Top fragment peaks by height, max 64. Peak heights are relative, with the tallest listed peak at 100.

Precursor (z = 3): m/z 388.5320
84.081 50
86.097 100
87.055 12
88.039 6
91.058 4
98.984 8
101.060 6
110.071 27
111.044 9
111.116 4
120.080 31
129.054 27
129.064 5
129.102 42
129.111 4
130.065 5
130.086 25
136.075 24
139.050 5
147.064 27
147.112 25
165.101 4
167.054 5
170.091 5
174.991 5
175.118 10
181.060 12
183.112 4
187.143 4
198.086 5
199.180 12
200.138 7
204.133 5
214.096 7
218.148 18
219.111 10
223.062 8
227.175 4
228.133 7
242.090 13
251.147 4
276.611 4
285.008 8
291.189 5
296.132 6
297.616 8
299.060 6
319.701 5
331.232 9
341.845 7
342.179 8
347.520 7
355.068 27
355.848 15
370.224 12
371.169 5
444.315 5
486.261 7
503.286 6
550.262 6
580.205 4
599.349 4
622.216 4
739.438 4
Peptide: NM(ox)YTGHILAK
Confidence: firm, 99%
PTMs: oxidation on M2
Chemical formula: C51H82N14O15S
Precursor mass error: -5.4 ppm
Matched intensity: 50%
Cleavages seen: 7 of 9
Taxon: Nitrospira moscoviensis
Observed mass: 1162.574 Da
Residues whose order the peaks leave open: N1-Y3
Marked peaks: 147.112 [y1]; 218.148 [y2]; 331.232 [y3]; 444.315 [y4]; 291.189 [y5^2+]; 319.701 [y6^2+]; 739.438 [y7]; 370.224 [y7^2+]; 129.102 [y1-H2O]; 130.086 [y1-NH3]; 200.138 [y2-H2O]; 198.086 [b2-CH4SO]; 87.055 [a1]; 296.132 [int. TGH]; 84.081 [Imm-K-NH3]; 86.097 [Imm-L/I]; 110.071 [Imm-H]; 136.075 [Imm-Y]

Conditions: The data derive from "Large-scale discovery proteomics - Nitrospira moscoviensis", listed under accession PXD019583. The analysed material came from Nitrospira moscoviensis. Experimental condition: run type: fraction series; strain: M-1; genome: NZ_CP011801.1; material: cells; medium: NOB mineral salts medium with nitrite; setting: membrane bioreactor, steady state; extract: soluble protein fraction, high pH reversed-phase fractionated; fraction: high pH fraction 4. Digest: trypsin. What were the spectra measured on? Q Exactive.